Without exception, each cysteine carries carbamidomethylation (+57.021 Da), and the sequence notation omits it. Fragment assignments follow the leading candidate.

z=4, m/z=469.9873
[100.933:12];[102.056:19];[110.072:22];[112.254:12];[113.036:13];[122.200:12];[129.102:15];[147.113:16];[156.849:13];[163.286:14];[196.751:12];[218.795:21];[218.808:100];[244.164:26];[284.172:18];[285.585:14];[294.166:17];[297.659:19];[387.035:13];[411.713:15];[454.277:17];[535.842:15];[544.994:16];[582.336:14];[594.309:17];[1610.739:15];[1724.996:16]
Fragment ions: y1 at 147.113, y2 at 284.172, y4 at 454.277, y5 at 582.336, b2 at 294.166, b5 at 594.309, b5++ at 297.659, b7++ at 411.713, y1-H2O at 129.102, Imm-E at 102.056, Imm-H at 110.072
Proposed peptide: RHSVNLDEGESAQAVHK
Confidence: 0.90
Modifications: none; Molecular formula: C77H125N27O28; Intensity explained: 37%; Source protein: Proliferation marker protein Ki-67 (Mki67, E9PVX6); Position in protein: 335-351; Measured neutral mass: 1875.920 Da; Residues whose order the peaks leave open: R1-H2, S3-N5, L6-D7, E8-A12, A14-V15

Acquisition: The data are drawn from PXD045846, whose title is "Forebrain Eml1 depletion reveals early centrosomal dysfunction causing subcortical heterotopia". The sample material stems from Mus musculus. Neuro2A cells transfected with BioID constructs, biotin (0.05 mM) overnight, lysis, streptavidin bead enrichment, on-bead reduction, alkylation and trypsin digestion, C18 StageTip cleanup, LC-MS/MS on Q Exactive. Experimental condition: strain: Neuro2A; material: cells; genotype: BioID-EML1 T243A mutant; treatment: biotin; dose: 0.05 mM; extract: streptavidin pull-down of biotinylated proteins. Enzyme used for proteolysis: trypsin. These are HCD spectra acquired on Q Exactive.